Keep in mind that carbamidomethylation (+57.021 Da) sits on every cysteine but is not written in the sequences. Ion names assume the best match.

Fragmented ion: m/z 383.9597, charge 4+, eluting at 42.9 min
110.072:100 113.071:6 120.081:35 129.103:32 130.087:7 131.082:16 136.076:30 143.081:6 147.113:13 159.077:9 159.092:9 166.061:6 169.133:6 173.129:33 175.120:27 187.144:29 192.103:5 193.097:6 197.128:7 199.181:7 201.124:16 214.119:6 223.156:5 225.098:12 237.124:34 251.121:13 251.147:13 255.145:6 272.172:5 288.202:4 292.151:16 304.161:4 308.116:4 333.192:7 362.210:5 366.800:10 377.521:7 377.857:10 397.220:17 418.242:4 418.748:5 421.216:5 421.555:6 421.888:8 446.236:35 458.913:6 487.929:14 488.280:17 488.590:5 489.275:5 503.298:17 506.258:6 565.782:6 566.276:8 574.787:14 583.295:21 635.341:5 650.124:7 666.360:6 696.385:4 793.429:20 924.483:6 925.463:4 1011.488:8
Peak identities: 110.072 (imm(H)), 446.236 (y4), 173.129 (internal SL-CO), 175.120 (y1), 583.295 (y5), 793.429 (y7), 397.220 (y7^2+), 201.124 (internal SL), 131.082 (a2), 292.151 (y5^2+), 487.929 (y13^3+), 574.787 (y10^2+), 225.098 (internal HS), 159.077 (b2), 566.276 (y5-NH3), 1011.488 (y9), 458.913 (y12^3+), 565.782 (y10-H2O^2+), 924.483 (y8), 255.145 (y2-NH3), 506.258 (y9^2+), 272.172 (y2), 421.216 (b12^3+), 696.385 (y6)
Interpretation: ASLLHSMPLHSSPR
Posterior probability: 99%
Modified residues: none | Elemental formula: C66H109N21O19S | Calculated mass: 1531.7929 Da | Mass error: +10.9 ppm | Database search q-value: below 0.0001 | Measured neutral mass: 1531.810 Da

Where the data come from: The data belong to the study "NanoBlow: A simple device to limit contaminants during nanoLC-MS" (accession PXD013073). Organism: Mus musculus. Recorded for this sample: material: brain tryptic digest; dose: 100 ng peptide injected. The peptides result from digestion with trypsin. Mass spectrometer: Q Exactive. Fragmentation method: HCD.